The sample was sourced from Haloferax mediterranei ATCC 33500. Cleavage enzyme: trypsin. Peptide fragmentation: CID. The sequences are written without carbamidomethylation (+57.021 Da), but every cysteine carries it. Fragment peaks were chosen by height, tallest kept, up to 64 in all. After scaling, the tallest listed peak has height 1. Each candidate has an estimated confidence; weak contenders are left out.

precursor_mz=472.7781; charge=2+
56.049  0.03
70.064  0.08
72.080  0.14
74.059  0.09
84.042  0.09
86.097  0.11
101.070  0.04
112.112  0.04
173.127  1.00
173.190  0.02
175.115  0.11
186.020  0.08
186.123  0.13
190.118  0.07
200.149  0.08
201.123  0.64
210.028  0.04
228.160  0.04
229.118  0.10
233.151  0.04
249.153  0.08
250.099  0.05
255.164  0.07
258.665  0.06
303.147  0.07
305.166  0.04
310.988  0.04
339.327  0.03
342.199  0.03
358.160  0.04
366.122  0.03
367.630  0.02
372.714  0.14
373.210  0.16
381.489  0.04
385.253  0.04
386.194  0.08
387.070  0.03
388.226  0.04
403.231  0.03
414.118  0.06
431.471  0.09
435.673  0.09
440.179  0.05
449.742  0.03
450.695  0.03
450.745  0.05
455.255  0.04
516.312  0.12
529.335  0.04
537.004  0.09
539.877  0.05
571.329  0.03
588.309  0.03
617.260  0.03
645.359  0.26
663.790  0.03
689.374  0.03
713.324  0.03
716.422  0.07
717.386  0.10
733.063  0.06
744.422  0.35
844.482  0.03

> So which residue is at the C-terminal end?
Residue: arginine (R).

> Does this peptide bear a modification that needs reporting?
Negative.

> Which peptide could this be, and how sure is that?
* TVVELVER [90%]

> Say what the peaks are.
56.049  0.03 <none>
70.064  0.08 <none>
72.080  0.14 <immonium V>
74.059  0.09 <a1>
84.042  0.09 <none>
86.097  0.11 <immonium L/I>
101.070  0.04 <none>
112.112  0.04 <none>
173.127  1.00 <a2>
173.190  0.02 <none>
175.115  0.11 <none>
186.020  0.08 <none>
186.123  0.13 <none>
190.118  0.07 <none>
200.149  0.08 <none>
201.123  0.64 <b2>
210.028  0.04 <none>
228.160  0.04 <none>
229.118  0.10 <internal VE>
233.151  0.04 <none>
249.153  0.08 <none>
250.099  0.05 <none>
255.164  0.07 <none>
258.665  0.06 <y4^2+>
303.147  0.07 <none>
305.166  0.04 <none>
310.988  0.04 <none>
339.327  0.03 <none>
342.199  0.03 <internal VEL>
358.160  0.04 <none>
366.122  0.03 <none>
367.630  0.02 <none>
372.714  0.14 <y6^2+>
373.210  0.16 <none>
381.489  0.04 <none>
385.253  0.04 <none>
386.194  0.08 <none>
387.070  0.03 <none>
388.226  0.04 <none>
403.231  0.03 <y3>
414.118  0.06 <none>
431.471  0.09 <none>
435.673  0.09 <none>
440.179  0.05 <none>
449.742  0.03 <none>
450.695  0.03 <none>
450.745  0.05 <none>
455.255  0.04 <none>
516.312  0.12 <y4>
529.335  0.04 <none>
537.004  0.09 <none>
539.877  0.05 <none>
571.329  0.03 <none>
588.309  0.03 <none>
617.260  0.03 <none>
645.359  0.26 <y5>
663.790  0.03 <none>
689.374  0.03 <none>
713.324  0.03 <none>
716.422  0.07 <none>
717.386  0.10 <none>
733.063  0.06 <none>
744.422  0.35 <y6>
844.482  0.03 <none>

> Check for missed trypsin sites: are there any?
Zero.

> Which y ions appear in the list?
y3, y4, y5 and y6.

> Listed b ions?
b2.

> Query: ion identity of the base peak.
m/z 173.127 corresponds to a2, i.e. the first 2 residues (TV), charge 1+, minus CO.